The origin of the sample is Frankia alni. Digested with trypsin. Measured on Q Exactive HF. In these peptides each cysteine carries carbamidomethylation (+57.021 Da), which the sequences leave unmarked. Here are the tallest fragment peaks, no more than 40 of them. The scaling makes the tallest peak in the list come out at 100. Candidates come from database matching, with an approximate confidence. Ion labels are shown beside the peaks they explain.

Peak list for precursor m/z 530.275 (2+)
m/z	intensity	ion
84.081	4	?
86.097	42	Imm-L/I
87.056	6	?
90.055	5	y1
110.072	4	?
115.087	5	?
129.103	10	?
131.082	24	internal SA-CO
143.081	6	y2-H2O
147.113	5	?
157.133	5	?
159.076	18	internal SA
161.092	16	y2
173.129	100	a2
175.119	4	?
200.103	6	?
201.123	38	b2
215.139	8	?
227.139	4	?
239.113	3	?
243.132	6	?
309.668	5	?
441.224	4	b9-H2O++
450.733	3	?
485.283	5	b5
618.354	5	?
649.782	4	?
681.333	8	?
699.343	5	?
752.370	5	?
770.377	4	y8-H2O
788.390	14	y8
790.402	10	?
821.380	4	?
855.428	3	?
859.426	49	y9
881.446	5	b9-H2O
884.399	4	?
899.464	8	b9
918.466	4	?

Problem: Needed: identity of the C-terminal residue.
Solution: Residue: alanine (A).

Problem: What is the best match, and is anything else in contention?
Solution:
1. SLAGRPETSAA 0.99

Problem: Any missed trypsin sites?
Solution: Count: 0.

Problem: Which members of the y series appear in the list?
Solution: y1, y2, y8 and y9.

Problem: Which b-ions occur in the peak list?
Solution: b2, b5 and b9.

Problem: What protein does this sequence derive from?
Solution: Phytoene synthase (FRAAL1429, Q0RQT6), residues 289 to 299.